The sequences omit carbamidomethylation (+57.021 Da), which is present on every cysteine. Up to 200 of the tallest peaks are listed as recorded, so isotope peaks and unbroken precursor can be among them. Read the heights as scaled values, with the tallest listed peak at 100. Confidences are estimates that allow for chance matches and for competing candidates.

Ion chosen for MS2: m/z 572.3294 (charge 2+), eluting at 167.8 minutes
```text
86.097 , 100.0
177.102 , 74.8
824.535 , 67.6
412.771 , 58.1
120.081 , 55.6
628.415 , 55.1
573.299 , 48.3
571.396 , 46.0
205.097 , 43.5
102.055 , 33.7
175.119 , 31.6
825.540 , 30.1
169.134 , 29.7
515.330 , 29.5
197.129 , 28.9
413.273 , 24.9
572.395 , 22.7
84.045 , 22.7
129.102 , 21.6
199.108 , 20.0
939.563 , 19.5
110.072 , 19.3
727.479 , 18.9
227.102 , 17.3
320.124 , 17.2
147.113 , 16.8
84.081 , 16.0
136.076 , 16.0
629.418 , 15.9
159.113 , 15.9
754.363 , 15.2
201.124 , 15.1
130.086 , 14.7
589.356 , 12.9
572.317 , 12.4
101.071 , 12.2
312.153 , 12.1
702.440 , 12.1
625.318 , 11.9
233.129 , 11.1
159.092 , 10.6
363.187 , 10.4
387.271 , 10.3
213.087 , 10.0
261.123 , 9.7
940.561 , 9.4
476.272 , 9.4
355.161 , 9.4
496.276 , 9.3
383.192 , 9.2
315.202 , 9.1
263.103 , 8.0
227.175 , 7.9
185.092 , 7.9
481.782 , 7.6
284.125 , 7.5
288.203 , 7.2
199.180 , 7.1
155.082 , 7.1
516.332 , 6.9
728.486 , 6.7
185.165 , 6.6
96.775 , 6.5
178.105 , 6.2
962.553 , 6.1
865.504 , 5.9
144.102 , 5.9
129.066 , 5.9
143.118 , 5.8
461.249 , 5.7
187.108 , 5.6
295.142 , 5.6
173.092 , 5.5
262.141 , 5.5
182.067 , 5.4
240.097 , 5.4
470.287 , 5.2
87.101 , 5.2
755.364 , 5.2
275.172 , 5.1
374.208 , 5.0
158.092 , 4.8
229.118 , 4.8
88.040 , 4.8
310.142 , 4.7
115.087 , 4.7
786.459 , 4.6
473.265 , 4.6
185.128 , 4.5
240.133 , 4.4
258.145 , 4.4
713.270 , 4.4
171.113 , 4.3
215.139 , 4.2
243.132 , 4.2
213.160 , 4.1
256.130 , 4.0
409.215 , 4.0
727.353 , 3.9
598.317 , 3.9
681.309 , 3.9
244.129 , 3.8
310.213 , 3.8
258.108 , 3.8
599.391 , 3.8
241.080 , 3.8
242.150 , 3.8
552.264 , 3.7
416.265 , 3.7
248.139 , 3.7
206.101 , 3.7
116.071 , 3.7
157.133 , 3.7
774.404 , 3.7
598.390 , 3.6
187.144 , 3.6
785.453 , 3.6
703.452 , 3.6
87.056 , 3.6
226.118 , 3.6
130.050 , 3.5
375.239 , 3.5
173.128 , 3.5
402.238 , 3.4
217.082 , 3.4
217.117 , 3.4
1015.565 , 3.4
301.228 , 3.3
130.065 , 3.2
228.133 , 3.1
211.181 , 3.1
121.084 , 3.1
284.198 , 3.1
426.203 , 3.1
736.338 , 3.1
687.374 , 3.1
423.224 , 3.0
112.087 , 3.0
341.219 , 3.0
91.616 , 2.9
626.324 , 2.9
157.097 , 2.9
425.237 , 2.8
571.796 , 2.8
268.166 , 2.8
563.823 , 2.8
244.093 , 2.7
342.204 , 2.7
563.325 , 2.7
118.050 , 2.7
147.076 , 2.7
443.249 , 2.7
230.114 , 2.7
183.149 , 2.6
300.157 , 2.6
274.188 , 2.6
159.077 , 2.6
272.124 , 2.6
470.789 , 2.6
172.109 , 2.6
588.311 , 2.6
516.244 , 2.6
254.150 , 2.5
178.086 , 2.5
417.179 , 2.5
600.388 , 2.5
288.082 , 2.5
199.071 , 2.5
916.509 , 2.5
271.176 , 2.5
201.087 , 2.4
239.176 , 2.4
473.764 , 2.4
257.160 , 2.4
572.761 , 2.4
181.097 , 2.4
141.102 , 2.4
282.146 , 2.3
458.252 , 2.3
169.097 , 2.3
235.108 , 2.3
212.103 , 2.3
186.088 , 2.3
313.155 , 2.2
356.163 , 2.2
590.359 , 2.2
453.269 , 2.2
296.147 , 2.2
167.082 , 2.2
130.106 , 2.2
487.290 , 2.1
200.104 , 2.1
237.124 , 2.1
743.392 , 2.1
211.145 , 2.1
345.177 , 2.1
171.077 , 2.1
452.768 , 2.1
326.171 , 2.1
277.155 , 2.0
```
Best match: GFDPVIQVLR, near certain
PTMs: none; Monoisotopic mass: 1142.6448 Da; Bond coverage: 8 of 9; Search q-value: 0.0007; Observed mass: 1142.644 Da
Peak annotations:
imm(L/I): 86.097
a2: 177.102
y7: 824.535
y7²⁺: 412.771
imm(F): 120.081
y5: 628.415
b2: 205.097
y1: 175.119
y7+i: 825.540
internal-PV-CO: 169.134
y4: 515.330
internal-PV: 197.129
y7²⁺+i: 413.273
imm(Q-NH3): 84.045
y8: 939.563
y6: 727.479
b3: 320.124
y5+i: 629.418
imm(Q): 101.071
internal-DPV: 312.153
y3: 387.271
internal-DP: 213.087
y8+i: 940.561
internal-FD: 263.103
internal-DP-CO: 185.092
y2: 288.203
y4+i: 516.332
y6+i: 728.486
internal-VI-CO: 185.165
a2+i: 178.105
y8²⁺: 470.287
imm(L/I)+i: 87.101
y1-NH3: 158.092
imm(D): 88.040
internal-VI: 213.160
internal-PVI: 310.213
internal-IQ: 242.150
b2+i: 206.101
internal-QV: 228.133
imm(F)+i: 121.084
imm(R-NH3): 112.087
internal-VIQ: 341.219
internal-DPVI: 425.237
prec-H2O²⁺+i: 563.823
prec-H2O²⁺: 563.325
y8²⁺+i: 470.789
b5: 516.244
b4: 417.179
y2-NH3: 271.176
internal-FD-CO: 235.108
internal-DPV+i: 313.155

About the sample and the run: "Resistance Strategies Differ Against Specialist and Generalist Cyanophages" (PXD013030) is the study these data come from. Sample details: organism: Synechococcus; treatment: cyanophage infection. The enzyme used for digestion was trypsin. Acquisition details: instrument Q Exactive, fragmentation HCD.